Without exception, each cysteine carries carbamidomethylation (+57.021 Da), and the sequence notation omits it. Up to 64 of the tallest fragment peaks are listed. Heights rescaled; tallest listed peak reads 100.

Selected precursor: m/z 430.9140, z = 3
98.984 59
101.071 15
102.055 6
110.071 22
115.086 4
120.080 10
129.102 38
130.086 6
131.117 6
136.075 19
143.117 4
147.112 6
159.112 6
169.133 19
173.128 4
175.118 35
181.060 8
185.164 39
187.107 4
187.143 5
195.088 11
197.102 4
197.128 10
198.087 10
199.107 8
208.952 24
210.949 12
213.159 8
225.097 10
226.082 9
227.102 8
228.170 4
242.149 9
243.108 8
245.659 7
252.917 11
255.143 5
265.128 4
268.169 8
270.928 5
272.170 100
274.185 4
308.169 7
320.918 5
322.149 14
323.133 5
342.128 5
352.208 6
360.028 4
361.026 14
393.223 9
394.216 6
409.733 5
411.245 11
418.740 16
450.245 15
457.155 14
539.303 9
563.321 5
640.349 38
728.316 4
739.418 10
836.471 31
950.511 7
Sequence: VLQNPVTQHVR [99%]
Chemical formula: C56H95N19O16 | Precursor mass error: -0.2 ppm | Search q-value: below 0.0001 | Protein match: RanBD1 domain-containing protein (PHATRDRAFT_49127, B7G9K6) | Location: 369-379 | Species: Phaeodactylum tricornutum | Observed mass: 1289.720 Da | Stretches of unproven order: V1-L2
Peak annotations:
* 101.071 = immonium Q
* 110.071 = immonium H
* 175.118 = y1
* 185.164 = a2
* 213.159 = b2
* 274.185 = y2
* 394.216 = y3-NH3
* 409.733 = y7-H2O++
* 411.245 = y3
* 418.740 = y7++
* 539.303 = y4
* 640.349 = y5
* 739.418 = y6
* 836.471 = y7
* 950.511 = y8

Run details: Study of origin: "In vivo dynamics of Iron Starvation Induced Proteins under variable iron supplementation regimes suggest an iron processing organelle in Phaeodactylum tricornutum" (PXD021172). Sample origin: Phaeodactylum tricornutum. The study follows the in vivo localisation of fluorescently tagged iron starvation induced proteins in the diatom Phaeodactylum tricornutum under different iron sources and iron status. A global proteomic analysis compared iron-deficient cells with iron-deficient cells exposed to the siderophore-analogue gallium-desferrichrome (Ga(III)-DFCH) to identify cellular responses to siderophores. Sample details: material: cells. The proteins were cleaved with trypsin. Tandem mass spectra were obtained on Q Exactive Plus.